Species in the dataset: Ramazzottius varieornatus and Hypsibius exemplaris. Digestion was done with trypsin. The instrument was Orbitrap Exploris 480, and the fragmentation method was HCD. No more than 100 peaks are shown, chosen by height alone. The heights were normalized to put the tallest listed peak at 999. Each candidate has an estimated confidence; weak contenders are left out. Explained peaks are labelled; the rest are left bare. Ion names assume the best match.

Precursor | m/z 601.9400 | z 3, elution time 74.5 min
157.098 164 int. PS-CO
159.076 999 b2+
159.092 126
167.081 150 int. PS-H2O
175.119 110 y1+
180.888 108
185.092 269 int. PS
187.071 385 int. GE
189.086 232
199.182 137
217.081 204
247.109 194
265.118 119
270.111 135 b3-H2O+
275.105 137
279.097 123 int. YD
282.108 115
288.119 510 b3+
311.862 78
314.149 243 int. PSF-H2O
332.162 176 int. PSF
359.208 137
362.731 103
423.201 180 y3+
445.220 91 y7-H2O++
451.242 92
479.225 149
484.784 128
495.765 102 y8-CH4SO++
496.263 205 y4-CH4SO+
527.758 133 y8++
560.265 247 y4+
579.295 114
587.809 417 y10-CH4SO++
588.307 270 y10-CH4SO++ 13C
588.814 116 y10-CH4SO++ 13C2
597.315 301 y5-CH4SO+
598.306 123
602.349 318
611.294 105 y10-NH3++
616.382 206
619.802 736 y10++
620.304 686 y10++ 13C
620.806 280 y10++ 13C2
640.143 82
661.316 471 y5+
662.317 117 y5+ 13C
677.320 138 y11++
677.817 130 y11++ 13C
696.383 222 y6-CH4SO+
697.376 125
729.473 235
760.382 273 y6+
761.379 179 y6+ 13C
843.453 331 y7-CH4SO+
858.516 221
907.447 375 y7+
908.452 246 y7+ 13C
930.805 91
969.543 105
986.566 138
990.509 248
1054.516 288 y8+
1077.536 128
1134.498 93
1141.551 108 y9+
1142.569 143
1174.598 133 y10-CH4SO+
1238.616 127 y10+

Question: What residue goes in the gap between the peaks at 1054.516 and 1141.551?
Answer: With a residue mass of 87.032, serine (S) matches the gap of 87.035.

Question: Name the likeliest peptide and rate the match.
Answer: TGEYDPSFFVTHTM[+15.9949]R
Probability correct: 99%